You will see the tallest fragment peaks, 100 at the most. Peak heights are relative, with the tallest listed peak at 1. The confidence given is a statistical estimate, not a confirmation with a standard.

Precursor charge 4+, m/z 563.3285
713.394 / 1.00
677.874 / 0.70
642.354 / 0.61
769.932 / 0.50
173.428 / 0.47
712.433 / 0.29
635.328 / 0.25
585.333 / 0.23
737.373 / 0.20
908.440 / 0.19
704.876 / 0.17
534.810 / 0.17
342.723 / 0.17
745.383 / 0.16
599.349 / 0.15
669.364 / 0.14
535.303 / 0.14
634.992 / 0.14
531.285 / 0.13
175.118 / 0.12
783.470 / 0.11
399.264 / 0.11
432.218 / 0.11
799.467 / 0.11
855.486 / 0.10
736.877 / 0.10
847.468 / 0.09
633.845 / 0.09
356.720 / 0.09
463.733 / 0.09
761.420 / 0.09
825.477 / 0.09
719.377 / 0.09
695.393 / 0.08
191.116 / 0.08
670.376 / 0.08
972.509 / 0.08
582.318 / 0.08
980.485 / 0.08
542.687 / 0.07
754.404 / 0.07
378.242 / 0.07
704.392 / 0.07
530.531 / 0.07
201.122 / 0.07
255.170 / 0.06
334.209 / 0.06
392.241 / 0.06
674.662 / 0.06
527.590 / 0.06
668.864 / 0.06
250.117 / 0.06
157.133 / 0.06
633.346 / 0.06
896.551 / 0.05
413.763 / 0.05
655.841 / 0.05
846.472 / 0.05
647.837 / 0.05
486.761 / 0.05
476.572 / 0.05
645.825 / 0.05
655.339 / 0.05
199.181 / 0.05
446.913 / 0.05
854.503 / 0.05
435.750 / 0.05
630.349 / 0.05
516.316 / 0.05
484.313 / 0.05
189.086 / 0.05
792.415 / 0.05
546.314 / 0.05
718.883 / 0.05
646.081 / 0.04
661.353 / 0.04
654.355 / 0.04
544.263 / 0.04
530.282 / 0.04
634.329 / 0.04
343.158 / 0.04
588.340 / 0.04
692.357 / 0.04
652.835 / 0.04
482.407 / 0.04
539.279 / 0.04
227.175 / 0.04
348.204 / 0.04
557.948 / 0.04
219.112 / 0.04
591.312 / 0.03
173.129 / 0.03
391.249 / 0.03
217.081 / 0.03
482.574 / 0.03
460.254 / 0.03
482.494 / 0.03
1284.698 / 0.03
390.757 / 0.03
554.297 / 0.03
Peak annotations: 175.118 [y1] | 516.316 [y4] | 855.486 [y7] | 534.810 [y9^2] | 585.333 [y10^2] | 642.354 [y11^2] | 677.874 [y12^2] | 713.394 [y13^2] | 769.932 [y14^2] | 599.349 [b5] | 712.433 [b6] | 356.720 [b6^2] | 896.551 [b8] | 633.346 [y11-18^2] | 633.845 [y11-17^2] | 668.864 [y12-18^2] | 669.364 [y12-17^2] | 704.392 [y13-18^2] | 704.876 [y13-17^2] | 761.420 [y14-17^2] | 582.318 [b5-17] | 348.204 [b6-17^2] | 199.181 [IL-28 internal] | 227.175 [IL internal] | 343.158 [LND internal]
Proposed peptides:
1) KKLNDILAANTGRPIEVIER [very high]
Bond coverage: 10 of 19 | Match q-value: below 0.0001 | Neutral mass: 2249.285 Da | Residues the ladder does not order: K1-D5, G12-R13, P14-E16, V17-E19

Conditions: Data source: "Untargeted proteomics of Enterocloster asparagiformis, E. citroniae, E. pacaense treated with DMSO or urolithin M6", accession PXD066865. Conditions of this sample: material: cell lysate; treatment: vehicle (DMSO); time: 4 h. Enzyme used for proteolysis: trypsin. The experiment used Orbitrap Fusion as its mass spectrometer.